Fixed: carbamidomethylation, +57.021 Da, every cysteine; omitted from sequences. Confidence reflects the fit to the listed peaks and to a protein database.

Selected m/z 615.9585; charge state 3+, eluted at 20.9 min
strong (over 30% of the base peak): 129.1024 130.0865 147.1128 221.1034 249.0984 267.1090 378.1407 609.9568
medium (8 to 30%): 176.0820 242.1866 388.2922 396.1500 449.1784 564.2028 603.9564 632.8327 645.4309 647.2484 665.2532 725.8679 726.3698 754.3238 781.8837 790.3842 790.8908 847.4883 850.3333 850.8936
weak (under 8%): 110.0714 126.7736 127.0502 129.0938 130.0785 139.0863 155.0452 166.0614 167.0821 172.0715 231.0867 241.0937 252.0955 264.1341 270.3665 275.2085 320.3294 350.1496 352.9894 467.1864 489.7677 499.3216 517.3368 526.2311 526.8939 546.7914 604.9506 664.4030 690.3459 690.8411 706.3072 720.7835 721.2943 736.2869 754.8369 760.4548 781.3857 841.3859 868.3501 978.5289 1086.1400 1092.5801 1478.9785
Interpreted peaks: 147.11 = y1+, 275.21 = y2+, 388.29 = y3+, 517.34 = y4+, 645.43 = y5+, 760.45 = y6+, 847.49 = y7+, 978.53 = y8+, 489.77 = y8++, 1092.58 = y9+, 546.79 = y9++, 632.83 = y11++, 690.35 = y12++, 725.87 = y13++, 790.38 = y14++, 267.11 = b2+, 396.15 = b3+, 467.19 = b4+, 868.35 = b8+, 129.10 = y1-H2O+, 130.09 = y1-NH3+, 499.32 = y4-H2O+, 781.39 = y14-H2O++, 249.10 = b2-H2O+, 378.14 = b3-H2O+, 449.18 = b4-H2O+, 564.20 = b5-H2O+, 665.25 = b6-H2O+, 736.29 = b7-H2O+, 850.33 = b8-H2O+, 720.78 = b13-H2O++, 841.39 = b15-H2O++, 609.96 = precursor-H2O+++, 242.19 = LK internal, 110.07 = immonium H, 690.84 = y12++ 13C, 790.89 = y14++ 13C
Peptide call: EHEADTANMSDKELKK (very strong, 99%)
Mods: none
Formula: C75H124N22O30S
Source protein: N-alpha-acetyltransferase 15, NatA auxiliary subunit (NAA15, Q9BXJ9)
Observed mass: 1844.854 Da
Residues whose order the peaks leave open: E1-H2, T6-A7

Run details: Source species: Homo sapiens. The protein sample was treated with trypsin for digestion. Ions fragmented via HCD.